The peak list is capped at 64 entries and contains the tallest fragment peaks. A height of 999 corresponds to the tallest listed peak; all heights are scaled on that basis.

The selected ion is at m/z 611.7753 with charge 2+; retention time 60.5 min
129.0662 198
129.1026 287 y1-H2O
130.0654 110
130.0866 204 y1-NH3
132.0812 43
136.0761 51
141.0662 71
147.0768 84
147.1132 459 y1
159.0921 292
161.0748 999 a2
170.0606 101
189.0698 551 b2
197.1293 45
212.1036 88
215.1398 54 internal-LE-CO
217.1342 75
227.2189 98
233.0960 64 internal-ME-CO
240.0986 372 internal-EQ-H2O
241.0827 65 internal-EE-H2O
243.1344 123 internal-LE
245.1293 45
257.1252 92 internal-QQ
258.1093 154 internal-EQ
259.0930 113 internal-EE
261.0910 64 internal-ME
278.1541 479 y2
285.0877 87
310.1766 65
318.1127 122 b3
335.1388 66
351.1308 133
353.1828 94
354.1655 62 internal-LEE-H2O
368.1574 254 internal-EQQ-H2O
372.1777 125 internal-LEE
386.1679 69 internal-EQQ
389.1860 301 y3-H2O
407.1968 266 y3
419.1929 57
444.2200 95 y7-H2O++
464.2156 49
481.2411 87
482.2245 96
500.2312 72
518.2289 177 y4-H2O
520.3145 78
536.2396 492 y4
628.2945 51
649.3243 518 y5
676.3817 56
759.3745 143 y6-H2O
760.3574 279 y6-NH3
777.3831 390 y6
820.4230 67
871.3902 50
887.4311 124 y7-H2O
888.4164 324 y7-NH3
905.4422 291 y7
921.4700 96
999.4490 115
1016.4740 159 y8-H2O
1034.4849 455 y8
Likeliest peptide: GMEQQLEEMK
Estimated confidence: 0.99
Mods: none
Molecular formula: C49H83N13O19S2
Calculated monoisotopic mass: 1221.5370 Da
Intensity explained: 77%
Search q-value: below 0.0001
Source protein: Myosin-9a isoform X1 (myh9a, A0A8M2BD16)
Position in protein: 1533-1542
Organism: Danio rerio
Precursor neutral mass: 1221.536 Da
Order not fixed by the main ion series: G1-M2

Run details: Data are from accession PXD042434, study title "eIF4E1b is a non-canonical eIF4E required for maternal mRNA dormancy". This sample is of Danio rerio origin. The protein sample was treated with trypsin for digestion. Note that fragmentation was by HCD.